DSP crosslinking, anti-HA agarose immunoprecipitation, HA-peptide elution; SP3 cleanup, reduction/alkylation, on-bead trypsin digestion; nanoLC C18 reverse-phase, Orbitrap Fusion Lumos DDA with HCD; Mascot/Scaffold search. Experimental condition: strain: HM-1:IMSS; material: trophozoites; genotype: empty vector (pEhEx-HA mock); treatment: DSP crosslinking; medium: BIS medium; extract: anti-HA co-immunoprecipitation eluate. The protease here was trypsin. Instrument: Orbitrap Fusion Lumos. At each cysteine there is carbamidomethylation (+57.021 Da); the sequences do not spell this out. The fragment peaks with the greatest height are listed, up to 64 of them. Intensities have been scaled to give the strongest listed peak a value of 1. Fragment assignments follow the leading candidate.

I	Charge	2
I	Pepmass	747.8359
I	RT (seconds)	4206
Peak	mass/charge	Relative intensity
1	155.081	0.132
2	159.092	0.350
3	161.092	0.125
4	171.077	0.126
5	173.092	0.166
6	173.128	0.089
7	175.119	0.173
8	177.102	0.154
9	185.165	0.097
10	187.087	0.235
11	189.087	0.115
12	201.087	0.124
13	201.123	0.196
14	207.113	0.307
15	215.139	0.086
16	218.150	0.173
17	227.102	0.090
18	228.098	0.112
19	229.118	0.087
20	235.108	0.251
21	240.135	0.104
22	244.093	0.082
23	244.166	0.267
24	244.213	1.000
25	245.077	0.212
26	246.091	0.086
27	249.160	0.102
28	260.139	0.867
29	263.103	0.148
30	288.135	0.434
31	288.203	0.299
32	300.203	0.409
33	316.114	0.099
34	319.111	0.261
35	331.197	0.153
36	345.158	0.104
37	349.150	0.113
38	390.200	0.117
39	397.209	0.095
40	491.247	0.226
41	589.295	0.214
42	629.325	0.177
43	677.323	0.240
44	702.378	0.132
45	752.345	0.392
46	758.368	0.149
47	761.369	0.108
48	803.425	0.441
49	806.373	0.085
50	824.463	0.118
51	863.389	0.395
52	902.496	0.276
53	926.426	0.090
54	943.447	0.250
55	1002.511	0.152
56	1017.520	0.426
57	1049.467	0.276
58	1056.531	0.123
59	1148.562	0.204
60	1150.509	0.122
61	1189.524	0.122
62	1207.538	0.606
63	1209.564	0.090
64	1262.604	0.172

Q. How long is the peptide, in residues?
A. It has 13 residues.

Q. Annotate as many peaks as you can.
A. [(159.092, "imm W"), (201.123, "y2-NH3"), (218.150, "y2"), (244.093, "GDA internal"), (260.139, "a2"), (288.135, "b2"), (345.158, "b3"), (390.200, "y4"), (491.247, "y5"), (677.323, "y6"), (806.373, "y7"), (863.389, "y8"), (1049.467, "y9"), (1150.509, "y10"), (1189.524, "y11-H2O"), (1207.538, "y11")]

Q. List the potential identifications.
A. TWGTWGEWTGDAK
Reliability: 99%

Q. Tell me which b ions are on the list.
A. b2 and b3.

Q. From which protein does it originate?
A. Unconventional myosin IB (EHI_110810, C4LUC7), residues 660 to 672.

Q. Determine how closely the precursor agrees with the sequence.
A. Expected m/z 747.8360; deviation -0.2 ppm.